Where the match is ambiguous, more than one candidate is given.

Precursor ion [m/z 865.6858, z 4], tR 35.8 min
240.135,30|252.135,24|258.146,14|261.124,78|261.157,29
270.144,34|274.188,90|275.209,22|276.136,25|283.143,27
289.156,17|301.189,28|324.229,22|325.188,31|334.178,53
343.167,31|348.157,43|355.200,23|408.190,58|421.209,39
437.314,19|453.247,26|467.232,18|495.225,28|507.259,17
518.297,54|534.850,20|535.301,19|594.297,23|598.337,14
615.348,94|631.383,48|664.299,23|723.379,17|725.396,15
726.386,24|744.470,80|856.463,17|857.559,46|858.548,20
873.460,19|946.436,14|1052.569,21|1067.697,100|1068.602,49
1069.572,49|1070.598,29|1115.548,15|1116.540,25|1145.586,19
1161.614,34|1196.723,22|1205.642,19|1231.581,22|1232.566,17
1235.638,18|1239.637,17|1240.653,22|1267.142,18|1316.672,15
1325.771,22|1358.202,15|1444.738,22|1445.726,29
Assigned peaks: 1067.697 y9 | 744.470 y6 | 408.190 internal-PYF | 518.297 y4 | 334.178 b3 | 631.383 y5 | 857.559 y7 | 348.157 internal-SPY | 421.209 b4 | 495.225 internal-SPYF | 275.209 y2 | 1196.723 y10 | 1325.771 y11 | 324.229 internal-PLI | 437.314 internal-PLIL | 1267.142 y21^2+ | 1115.548 y18-NH3^2+ | 1316.672 y22^2+
Leading candidate: GYISPYFVTNAERM(+15.99)EC(+57.02)SLEEPLILINEKK - 0.90
Modified residues: oxidation on M14 and carbamidomethylation on C16; Theoretical neutral mass: 3458.7102 Da; Precursor error: +1.1 ppm; Matched intensity: 36%; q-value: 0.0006; From protein: Chaperonin GroEL (groEL, A0A0K2G9S5); Neutral mass: 3458.714 Da; Residues whose order the peaks leave open: G1-I3, P5-F7, T9-L18, P21-L22, N26-E27

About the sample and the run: Taxonomy: Nitrospira moscoviensis. Conditions of this sample: strain: M-1; genome: NZ_CP011801.1; material: cells; medium: NOB mineral salts medium with nitrite; setting: membrane bioreactor, steady state; extract: membrane protein fraction (DDM solubilised). Proteins were proteolysed with trypsin. Data were collected on Q Exactive.